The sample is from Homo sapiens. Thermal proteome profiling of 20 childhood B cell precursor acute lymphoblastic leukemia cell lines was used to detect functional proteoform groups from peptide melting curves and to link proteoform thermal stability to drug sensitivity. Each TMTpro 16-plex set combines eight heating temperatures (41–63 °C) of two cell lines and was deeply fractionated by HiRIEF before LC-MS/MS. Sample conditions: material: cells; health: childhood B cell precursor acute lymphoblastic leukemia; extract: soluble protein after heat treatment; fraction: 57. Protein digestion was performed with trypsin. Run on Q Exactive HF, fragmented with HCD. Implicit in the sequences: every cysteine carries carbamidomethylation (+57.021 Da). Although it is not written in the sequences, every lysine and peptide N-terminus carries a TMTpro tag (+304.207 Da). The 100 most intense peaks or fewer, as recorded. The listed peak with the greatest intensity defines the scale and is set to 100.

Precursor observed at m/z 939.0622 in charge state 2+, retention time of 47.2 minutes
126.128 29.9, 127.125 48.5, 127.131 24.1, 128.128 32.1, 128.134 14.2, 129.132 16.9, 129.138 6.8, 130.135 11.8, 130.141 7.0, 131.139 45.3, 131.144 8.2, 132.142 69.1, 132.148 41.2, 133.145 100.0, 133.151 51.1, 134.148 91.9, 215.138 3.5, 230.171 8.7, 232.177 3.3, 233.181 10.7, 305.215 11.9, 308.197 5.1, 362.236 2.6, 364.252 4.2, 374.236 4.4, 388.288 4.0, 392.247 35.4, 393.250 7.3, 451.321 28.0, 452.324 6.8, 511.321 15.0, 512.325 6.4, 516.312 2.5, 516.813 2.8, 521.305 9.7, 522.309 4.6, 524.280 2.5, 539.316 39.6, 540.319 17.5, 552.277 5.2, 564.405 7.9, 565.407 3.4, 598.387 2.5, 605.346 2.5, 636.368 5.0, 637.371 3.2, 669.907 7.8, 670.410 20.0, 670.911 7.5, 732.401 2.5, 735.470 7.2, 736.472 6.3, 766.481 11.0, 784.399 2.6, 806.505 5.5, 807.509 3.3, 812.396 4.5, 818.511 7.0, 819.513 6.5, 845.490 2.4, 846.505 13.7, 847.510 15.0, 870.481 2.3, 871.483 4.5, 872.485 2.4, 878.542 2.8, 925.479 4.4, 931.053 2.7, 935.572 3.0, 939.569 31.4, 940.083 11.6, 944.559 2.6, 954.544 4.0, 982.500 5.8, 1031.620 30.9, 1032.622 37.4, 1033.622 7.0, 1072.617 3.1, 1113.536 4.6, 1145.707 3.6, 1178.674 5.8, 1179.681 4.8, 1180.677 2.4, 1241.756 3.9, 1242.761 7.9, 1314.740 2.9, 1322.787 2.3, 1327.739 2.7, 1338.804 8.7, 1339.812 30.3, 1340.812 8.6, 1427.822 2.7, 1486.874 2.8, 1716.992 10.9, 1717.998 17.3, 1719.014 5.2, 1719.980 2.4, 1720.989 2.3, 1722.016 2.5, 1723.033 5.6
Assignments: 451.321 -> y1 +K, 564.405 -> y2 +L, 735.470 -> y4 +GN, 806.505 -> y5 +A, 1031.620 -> y8 +PGA, 516.312 -> y8++, 1241.756 -> y10 +PL, 1338.804 -> y11 +P, 669.907 -> y11++, 392.247 -> b1 +S, 539.316 -> b2 +F, 636.368 -> b3 +P, 846.505 -> b5 +PL, 521.305 -> b2-H2O, 364.252 -> a1, 511.321 -> a2, 818.511 -> a5, 308.197 -> internal PPL, 305.215 -> intact tag, 126.128 -> reporter, 127.125 -> reporter, 127.131 -> reporter, 128.128 -> reporter, 128.134 -> reporter, 129.132 -> reporter, 129.138 -> reporter, 130.135 -> reporter, 130.141 -> reporter, 131.139 -> reporter, 131.144 -> reporter, 132.142 -> reporter, 132.148 -> reporter, 133.145 -> reporter, 133.151 -> reporter, 134.148 -> reporter, 393.250 -> b1 M+1, 452.324 -> y1 M+1, 512.325 -> a2 M+1, 516.813 -> y8++ M+1, 522.309 -> b2-H2O M+1, 540.319 -> b2 M+1, 565.407 -> y2 M+1, 637.371 -> b3 M+1, 736.472 -> y4 M+1, 807.509 -> y5 M+1, 819.513 -> a5 M+1, 1032.622 -> y8 M+1, 1033.622 -> y8 M+2
What it could be:
#1 SFPPLPGAAGNLK: 99%
Modified residues: only the fixed ones; Formula: C75[13C]14H143N17[15N]4O22; Calculated mass: 1876.1068 Da; Error: +1.6 ppm; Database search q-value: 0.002; Protein: La-related protein 4B (LARP4B, Q92615); Position in protein: 533-545; Precursor neutral mass: 1876.110 Da; Order not shown by the fragments: P4-L5, P6-A8, G10-N11